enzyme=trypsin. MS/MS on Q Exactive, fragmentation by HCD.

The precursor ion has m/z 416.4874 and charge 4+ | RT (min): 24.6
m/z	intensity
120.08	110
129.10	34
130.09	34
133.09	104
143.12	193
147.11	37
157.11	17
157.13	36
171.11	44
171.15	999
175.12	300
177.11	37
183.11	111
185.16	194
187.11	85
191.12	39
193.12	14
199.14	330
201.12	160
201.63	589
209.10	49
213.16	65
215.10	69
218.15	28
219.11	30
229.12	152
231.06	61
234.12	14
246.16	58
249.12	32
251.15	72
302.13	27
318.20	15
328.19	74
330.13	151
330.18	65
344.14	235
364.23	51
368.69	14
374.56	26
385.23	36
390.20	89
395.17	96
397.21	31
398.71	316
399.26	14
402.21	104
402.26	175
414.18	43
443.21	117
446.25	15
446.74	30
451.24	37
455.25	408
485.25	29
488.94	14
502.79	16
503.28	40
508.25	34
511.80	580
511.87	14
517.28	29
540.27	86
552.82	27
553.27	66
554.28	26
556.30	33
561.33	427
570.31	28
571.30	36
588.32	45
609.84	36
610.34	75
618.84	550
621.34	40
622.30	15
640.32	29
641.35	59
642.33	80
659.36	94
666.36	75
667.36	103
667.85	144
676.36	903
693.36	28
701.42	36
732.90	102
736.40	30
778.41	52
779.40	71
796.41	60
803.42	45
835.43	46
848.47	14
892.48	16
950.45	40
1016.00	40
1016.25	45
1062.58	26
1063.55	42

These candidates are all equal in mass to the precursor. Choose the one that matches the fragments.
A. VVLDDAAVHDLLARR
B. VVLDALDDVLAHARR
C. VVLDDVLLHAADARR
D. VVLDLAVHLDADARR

Final answer: C, VVLDDVLLHAADARR.

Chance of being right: 99%
Explained peaks:
157.11 y1-18
171.15 a2
175.12 y1
185.16 internal VL-28
187.11 internal DV-28
193.12 y3-17^2
199.14 b2
201.12 internal LD-28
201.63 y3^2
209.10 internal HA
213.16 internal VL
215.10 internal DV
229.12 internal LD
231.06 internal DD
251.15 internal LH
328.19 internal VLD
330.13 internal DDV
330.18 y6^2
344.14 internal LDD
364.23 internal LLH
374.56 y10^3
385.23 y3-17
390.20 y7-17^2
395.17 internal HAAD
398.71 y7^2
402.26 y3
443.21 internal VLDD
446.25 y8-18^2
446.74 y8-17^2
451.24 y12^3
455.25 y8^2
488.94 y13^3
502.79 b9^2
503.28 y9-17^2
511.80 y9^2
517.28 y4
552.82 y10-17^2
561.33 y10^2
570.31 y5-18
571.30 y5-17
588.32 y5
609.84 y11-18^2
610.34 y11-17^2
618.84 y11^2
641.35 b6
642.33 y6-17
659.36 y6
667.36 y12-18^2
667.85 y12-17^2
676.36 y12^2
732.90 y13^2
736.40 b14-17^2
778.41 y7-18
779.40 y7-17
796.41 y7
892.48 y8-17